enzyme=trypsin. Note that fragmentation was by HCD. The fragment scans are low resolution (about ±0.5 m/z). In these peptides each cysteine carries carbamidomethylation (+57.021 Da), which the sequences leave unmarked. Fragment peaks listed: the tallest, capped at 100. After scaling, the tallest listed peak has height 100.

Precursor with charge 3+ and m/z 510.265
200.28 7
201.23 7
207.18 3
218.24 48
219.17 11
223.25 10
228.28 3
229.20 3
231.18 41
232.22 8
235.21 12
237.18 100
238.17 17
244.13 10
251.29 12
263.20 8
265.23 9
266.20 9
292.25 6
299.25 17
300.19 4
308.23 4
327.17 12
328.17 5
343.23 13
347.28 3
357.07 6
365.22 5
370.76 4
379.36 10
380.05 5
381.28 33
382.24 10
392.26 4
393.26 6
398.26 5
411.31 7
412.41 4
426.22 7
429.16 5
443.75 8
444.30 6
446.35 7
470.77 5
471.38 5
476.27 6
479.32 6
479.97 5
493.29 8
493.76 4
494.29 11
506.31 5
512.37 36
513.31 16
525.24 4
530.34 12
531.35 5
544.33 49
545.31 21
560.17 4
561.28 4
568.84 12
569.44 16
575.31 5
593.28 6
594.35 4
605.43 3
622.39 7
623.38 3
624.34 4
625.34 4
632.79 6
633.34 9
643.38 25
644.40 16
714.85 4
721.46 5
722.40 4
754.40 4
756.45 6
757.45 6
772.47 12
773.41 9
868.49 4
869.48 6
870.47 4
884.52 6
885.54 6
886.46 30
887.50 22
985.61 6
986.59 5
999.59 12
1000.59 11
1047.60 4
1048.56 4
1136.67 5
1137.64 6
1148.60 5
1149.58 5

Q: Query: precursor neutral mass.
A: Using (m/z − 1.00728) × 3, the mass is 1527.773 Da.

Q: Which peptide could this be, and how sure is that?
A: TYKHINEVYYAK, 99%

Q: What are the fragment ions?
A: y2+ (218.24) | a2+ (237.18) | b2+ (265.23) | b6++ (379.36) | y3+ (381.28) | y3+ iso1 (382.24) | b3+ (393.26) | b8++ (493.29) | b4-H2O+ (512.37) | b4+ (530.34) | b4+ iso1 (531.35) | y4+ (544.33) | y4+ iso1 (545.31) | y9++ (568.84) | y10++ (633.34) | y5+ or b5+ (643.38) | b6+ (757.45) | y6+ (772.47) | y7+ or b7+ (886.46) | b8+ (985.61) | y8+ (999.59) | y9+ (1136.67) | b9+ (1148.60)

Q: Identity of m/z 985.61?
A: The peak at m/z 985.61 belongs to b8+, i.e. the first 8 residues (TYKHINEV), charge 1+.

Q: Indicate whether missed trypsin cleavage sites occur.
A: missed=1; after K3.